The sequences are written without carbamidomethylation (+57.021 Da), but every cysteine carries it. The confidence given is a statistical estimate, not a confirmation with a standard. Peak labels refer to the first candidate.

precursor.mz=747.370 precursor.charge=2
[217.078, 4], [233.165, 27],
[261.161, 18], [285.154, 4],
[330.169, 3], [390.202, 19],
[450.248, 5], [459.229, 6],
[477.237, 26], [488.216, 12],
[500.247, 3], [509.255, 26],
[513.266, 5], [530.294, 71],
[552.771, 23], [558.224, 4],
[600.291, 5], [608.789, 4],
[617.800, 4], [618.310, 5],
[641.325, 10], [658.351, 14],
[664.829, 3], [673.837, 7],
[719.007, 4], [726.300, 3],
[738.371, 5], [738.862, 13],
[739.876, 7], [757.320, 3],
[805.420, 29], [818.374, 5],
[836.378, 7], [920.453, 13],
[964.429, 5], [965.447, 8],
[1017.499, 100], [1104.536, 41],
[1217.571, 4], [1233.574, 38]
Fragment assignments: 530.294 [y5], 658.351 [y6 +Q], 805.420 [y7 +F], 920.453 [y8 +D], 1017.499 [y9 +P], 509.255 [y9²⁺], 1104.536 [y10 +S], 552.771 [y10²⁺], 1233.574 [y11 +E], 673.837 [y12²⁺ +L], 261.161 [b2 +FL], 390.202 [b3 +E], 477.237 [b4 +S], 836.378 [b7 +PDF], 964.429 [b8 +Q], 513.266 [y5-NH3], 641.325 [y6-NH3], 500.247 [y9-H2O²⁺], 664.829 [y12-H2O²⁺], 459.229 [b4-H2O], 818.374 [b7-H2O], 233.165 [a2], 738.371 [parent-H2O²⁺], 738.862 [parent-NH3²⁺], 330.169 [internal LES], 488.216 [internal PDFQ]
Call: FLESPDFQPNTAK [99%]
PTMs: none
Molecular formula: C68H100N16O22
Calculated mass: 1492.7198 Da
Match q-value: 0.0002
Residues whose order the peaks leave open: P9-K13

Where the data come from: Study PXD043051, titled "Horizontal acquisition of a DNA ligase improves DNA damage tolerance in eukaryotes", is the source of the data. The analysed material came from Adineta vaga. Conditions of this sample: material: whole animal soluble protein extract. Digestion protease: trypsin. Data were collected on timsTOF Pro.